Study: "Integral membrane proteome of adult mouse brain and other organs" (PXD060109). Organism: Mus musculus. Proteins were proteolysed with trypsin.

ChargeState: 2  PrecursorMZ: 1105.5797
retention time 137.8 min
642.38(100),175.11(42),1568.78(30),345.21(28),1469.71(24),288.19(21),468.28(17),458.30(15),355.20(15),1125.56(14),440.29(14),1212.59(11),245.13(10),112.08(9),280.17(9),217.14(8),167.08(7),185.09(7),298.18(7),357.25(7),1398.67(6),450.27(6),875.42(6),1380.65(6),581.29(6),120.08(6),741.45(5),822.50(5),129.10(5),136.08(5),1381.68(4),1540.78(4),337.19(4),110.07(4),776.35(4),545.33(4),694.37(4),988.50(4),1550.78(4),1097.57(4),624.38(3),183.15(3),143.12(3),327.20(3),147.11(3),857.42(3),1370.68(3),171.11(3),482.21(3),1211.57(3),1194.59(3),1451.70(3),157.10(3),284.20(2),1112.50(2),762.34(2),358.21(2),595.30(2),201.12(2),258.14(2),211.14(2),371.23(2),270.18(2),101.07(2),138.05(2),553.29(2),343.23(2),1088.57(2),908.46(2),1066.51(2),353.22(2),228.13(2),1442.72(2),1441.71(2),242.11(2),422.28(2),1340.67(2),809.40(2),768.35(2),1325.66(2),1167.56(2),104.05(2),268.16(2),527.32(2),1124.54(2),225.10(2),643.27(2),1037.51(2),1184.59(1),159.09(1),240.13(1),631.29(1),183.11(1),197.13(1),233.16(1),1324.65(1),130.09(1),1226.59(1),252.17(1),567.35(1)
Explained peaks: no assignments
Peptide: no confident match
Neutral mass: 2209.145 Da